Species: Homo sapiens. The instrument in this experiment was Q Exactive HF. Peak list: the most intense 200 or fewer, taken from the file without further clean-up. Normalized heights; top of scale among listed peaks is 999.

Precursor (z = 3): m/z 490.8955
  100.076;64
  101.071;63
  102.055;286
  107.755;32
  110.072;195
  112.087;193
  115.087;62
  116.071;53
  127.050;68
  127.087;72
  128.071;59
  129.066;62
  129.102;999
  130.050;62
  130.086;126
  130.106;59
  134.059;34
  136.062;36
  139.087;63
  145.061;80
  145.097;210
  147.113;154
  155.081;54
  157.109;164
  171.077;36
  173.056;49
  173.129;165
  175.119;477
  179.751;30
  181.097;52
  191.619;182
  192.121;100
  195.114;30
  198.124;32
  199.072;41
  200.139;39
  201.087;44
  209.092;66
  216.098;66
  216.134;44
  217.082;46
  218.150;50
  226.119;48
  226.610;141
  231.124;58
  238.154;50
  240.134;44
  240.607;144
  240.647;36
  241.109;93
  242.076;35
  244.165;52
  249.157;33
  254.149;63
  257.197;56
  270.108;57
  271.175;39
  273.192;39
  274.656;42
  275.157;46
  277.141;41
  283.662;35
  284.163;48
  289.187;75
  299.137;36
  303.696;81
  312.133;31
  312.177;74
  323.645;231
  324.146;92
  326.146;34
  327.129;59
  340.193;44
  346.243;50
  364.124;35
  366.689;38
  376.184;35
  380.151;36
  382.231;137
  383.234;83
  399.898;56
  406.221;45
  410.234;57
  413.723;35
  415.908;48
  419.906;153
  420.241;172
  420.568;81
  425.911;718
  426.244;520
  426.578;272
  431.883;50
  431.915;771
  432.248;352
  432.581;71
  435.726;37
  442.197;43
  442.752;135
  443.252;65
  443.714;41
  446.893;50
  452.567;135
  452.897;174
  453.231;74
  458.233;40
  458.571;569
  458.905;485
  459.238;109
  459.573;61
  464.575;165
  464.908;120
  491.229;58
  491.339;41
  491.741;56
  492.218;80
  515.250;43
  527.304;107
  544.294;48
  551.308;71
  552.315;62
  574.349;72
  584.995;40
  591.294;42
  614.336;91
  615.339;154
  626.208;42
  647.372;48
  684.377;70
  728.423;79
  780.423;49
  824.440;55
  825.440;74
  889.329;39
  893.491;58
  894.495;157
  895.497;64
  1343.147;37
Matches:
#1 RRS(ph)PS(ph)LSSKHR [probable]
Molecular formula: C53H97N23O22P2
Monoisotopic mass: 1469.6654 Da
Bonds covered: 6 of 10
Protein match: Serine/arginine repetitive matrix protein 1 (SRRM1, Q8IYB3)
Species: Homo sapiens
Observed mass: 1469.665 Da
Annotation: 175.119 y1 | 323.645 b5-98^2+ | 110.072 Imm-H | 112.087 Imm-R-17 | 191.619 b3-98^2+ | 157.109 b2^2+ | 240.607 b3^2+ | 382.231 b3-98 | 527.304 y4 | 192.121 b3-98^2+ isotope | 241.109 b3^2+ isotope | 324.146 b5-98^2+ isotope | 614.336 y5 | 312.177 y2 | 893.491 y8-98 | 458.233 precursor-98^3+